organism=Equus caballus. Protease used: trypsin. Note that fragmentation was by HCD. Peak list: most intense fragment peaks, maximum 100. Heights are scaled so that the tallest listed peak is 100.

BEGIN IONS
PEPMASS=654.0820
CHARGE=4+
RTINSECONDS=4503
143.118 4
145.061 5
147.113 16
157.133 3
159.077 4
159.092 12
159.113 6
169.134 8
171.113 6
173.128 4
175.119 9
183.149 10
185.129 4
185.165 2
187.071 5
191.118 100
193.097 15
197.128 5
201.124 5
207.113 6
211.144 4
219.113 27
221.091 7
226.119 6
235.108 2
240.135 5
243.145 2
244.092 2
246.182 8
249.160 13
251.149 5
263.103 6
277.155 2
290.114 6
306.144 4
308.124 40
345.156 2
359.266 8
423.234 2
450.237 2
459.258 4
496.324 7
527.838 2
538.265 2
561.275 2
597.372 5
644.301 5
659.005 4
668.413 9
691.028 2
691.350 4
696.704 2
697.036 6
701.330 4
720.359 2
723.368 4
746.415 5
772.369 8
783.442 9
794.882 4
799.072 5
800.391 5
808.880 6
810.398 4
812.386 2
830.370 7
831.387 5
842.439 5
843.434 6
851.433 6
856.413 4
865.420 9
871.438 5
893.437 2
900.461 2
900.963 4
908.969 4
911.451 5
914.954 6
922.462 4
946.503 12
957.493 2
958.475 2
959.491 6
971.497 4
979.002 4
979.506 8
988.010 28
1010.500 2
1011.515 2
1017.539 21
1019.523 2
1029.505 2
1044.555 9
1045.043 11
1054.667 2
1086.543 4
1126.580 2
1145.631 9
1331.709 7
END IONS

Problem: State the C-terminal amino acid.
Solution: K (lysine).

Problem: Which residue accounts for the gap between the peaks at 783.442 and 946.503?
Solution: The step is 163.061; tyrosine (Y) has residue mass 163.063 and matches it.

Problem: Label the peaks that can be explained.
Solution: y1+ +K (147.113) | y2+ +V (246.182) | y3+ +L (359.266) | y4+ +H (496.324) | y5+ +T (597.372) | y6+ +A (668.413) | y7+ +D (783.442) | y8+ +Y (946.503) | y9+ +A (1017.539) | y10+ +K (1145.631) | y11+ +W (1331.709) | y15++ (908.969) | y16++ +T (959.491) | y17++ +G (988.010) | y17+++ (659.005) | y18++ +L (1044.555) | y18+++ (696.704) | y21+++ +SGY (799.072) | b2+ +AF (219.113) | b3+ +S (306.144) | y15-NH3++ (900.461) | y17-H2O++ (979.002) | y17-NH3++ (979.506) | b4-H2O+ (345.156) | a2+ (191.118) | int. LG-CO (143.118) | int. SG (145.061) | int. GT (159.077) | int. LG (171.113) | int. DA (187.071) | int. GY-CO (193.097) | int. FS-CO (207.113) | int. GY (221.091) | int. FS (235.108) | int. NK (243.145) | int. DQ (244.092) | int. YL-CO (249.160) | int. HL (251.149) | int. YL (277.155) | int. SGY-H2O (290.114) | int. SGY (308.124) | int. ATHL (423.234) | imm(W) (159.092) | y15-NH3++ iso1 (900.963)

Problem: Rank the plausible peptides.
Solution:
* AFSGYLGTDQNKWKAYDATHLVK (confidence 99%)

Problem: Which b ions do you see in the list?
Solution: b2 and b3.

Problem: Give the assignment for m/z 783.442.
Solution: The peak at m/z 783.442 is y7+: the last 7 residues (DATHLVK), charge 1+.

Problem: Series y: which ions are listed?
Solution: y1, y2, y3, y4, y5, y6, y7, y8, y9, y10, y11, y15, y16, y17, y18 and y21.

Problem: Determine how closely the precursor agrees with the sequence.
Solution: The error is -1.3 ppm relative to the theoretical m/z of 654.0829.